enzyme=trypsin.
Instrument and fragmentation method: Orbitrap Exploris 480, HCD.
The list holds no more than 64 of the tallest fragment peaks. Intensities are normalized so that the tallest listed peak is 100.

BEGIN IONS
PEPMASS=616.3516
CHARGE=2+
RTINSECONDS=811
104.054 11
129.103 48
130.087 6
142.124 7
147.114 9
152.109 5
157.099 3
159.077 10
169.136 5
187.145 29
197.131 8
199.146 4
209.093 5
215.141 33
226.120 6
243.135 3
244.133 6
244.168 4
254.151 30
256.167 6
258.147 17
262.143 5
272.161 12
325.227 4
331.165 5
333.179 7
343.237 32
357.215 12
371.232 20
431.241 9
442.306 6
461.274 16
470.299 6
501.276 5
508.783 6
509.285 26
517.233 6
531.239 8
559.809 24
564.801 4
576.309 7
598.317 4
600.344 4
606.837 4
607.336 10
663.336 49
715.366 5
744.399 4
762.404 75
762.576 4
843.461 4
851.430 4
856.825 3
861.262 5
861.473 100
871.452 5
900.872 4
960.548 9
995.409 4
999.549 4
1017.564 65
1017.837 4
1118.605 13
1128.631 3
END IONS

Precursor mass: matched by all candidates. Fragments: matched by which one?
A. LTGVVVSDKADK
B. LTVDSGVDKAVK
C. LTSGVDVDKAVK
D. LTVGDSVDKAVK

Answer: A

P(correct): 0.99
Peak labels: 129.103 -> y1-H2O; 130.087 -> y1-NH3; 147.114 -> y1; 157.099 -> GV internal; 159.077 -> TG internal; 187.145 -> a2; 197.131 -> b2-H2O; 199.146 -> VV internal; 215.141 -> b2; 244.133 -> y2-H2O; 244.168 -> a3; 254.151 -> b3-H2O; 256.167 -> GVV internal; 258.147 -> TGV internal; 262.143 -> y2; 272.161 -> b3; 331.165 -> SDK internal; 333.179 -> y3; 343.237 -> a4; 357.215 -> TGVV internal; 371.232 -> b4; 431.241 -> y8++; 442.306 -> a5; 461.274 -> y4; 470.299 -> b5; 509.285 -> y10++; 559.809 -> y11++; 576.309 -> y5; 663.336 -> y6; 744.399 -> y7-H2O; 762.404 -> y7; 843.461 -> y8-H2O; 861.473 -> y8; 960.548 -> y9; 999.549 -> y10-H2O; 1017.564 -> y10; 1118.605 -> y11